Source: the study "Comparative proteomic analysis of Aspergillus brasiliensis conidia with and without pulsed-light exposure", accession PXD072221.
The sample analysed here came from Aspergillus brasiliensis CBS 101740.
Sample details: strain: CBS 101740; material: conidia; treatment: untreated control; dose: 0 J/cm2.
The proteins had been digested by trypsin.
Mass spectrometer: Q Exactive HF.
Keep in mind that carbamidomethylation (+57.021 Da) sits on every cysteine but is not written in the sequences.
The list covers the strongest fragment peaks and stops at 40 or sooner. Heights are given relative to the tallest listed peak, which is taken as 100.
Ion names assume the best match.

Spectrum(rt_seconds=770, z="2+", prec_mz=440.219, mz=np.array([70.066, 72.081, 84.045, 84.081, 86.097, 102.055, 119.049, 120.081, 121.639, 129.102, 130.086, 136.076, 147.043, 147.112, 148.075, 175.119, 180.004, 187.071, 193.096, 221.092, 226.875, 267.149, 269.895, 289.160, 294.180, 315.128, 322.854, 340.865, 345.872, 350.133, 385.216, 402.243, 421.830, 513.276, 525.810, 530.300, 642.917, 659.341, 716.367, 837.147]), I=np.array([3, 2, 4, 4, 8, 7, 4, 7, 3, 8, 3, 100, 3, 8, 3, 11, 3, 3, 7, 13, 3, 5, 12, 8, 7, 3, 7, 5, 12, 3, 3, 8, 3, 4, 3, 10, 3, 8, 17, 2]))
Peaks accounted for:
175.119  y1 +R
289.160  y2 +N
402.243  y3 +L
530.300  y4 +Q
659.341  y5 +E
716.367  y6 +G
221.092  b2 +YG
350.133  b3 +E
385.216  y3-NH3
513.276  y4-NH3
193.096  a2
187.071  internal GE
315.128  internal GEQ
84.045  imm(E-H2O)
86.097  imm(L/I)
102.055  imm(E)
136.076  imm(Y)
Candidate peptides:
1. YGEQLNR (high, 99%)
Explained intensity: 65% | Cleavages seen: 6 of 6 | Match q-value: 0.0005 | Protein: Eukaryotic translation initiation factor 3 subunit L (ASPBRDRAFT_65600, A0A1L9UJP0) | Residues: 319-325 | Measured neutral mass: 878.423 Da | Order not shown by the fragments: none